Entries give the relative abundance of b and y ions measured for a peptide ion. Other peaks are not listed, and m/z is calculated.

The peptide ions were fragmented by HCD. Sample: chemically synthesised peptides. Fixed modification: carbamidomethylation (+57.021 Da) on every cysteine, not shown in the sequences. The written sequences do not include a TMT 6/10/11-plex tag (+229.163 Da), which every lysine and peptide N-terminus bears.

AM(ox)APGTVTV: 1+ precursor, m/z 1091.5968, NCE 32
519.28  100 [b(3)] | 573.32  86 [y(6)] | 448.24  69 [b(2)] | 301.21  43 [b(1)] | 774.40  36 [b(6)]
873.47  36 [b(7)] | 644.36  16 [y(7)] | 974.52  14 [b(8)] | 673.35  9 [b(5)] | 616.33  5 [b(4)]
219.13  4 [y(2)]

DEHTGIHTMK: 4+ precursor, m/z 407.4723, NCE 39
376.28  100 [y(1)] | 345.20  85 [b(1)] | 474.24  66 [b(2)] | 507.32  60 [y(2)] | 385.19  40 [b(5)++]
608.36  29 [y(3)] | 306.15  24 [b(3)++] | 356.68  18 [b(4)++] | 769.37  13 [b(5)] | 373.22  12 [y(4)++]
611.30  10 [b(3)] | 428.23  7 [y(9)+++] | 441.73  7 [b(6)++] | 882.45  6 [b(6)] | 510.26  4 [b(7)++]
340.51  3 [b(7)+++] | 745.42  3 [y(4)] | 508.79  2 [y(7)++] | 712.35  2 [b(4)] | 254.16  1 [y(2)++]
458.27  1 [y(6)++]

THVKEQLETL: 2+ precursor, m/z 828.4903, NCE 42
591.36  100 [b(6)++] | 468.28  85 [b(2)] | 527.33  61 [b(5)++] | 331.22  59 [b(1)] | 567.35  49 [b(3)]
647.90  26 [b(7)++] | 712.42  26 [b(8)++] | 1089.64  13 [y(7)] | 233.15  9 [y(2)] | 132.10  6 [y(1)]
1188.70  6 [y(8)] | 1325.76  6 [y(9)] | 762.94  4 [b(9)++] | 1053.65  4 [b(5)] | 1181.70  4 [b(6)]

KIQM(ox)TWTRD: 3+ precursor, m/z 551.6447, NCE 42
414.79  100 [b(3)++] | 577.27  100 [y(4)] | 294.22  92 [b(1)++] | 350.76  52 [b(2)++] | 290.15  30 [y(2)]
678.32  24 [y(5)] | 587.43  18 [b(1)] | 391.19  16 [y(3)] | 134.04  14 [y(1)] | 538.83  10 [b(5)++]
488.31  8 [b(4)++] | 700.51  4 [b(2)] | 828.57  4 [b(3)] | 289.14  2 [y(4)++]

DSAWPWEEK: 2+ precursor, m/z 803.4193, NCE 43
503.27  100 [b(3)] | 432.23  82 [b(2)] | 345.20  50 [b(1)] | 376.28  42 [y(1)] | 917.49  30 [y(5)]
505.32  28 [y(2)] | 689.35  28 [b(4)] | 634.36  20 [y(3)] | 820.44  10 [y(4)] | 786.40  3 [b(5)]
1103.57  3 [y(6)] | 972.48  2 [b(6)] | 1101.52  1 [b(7)]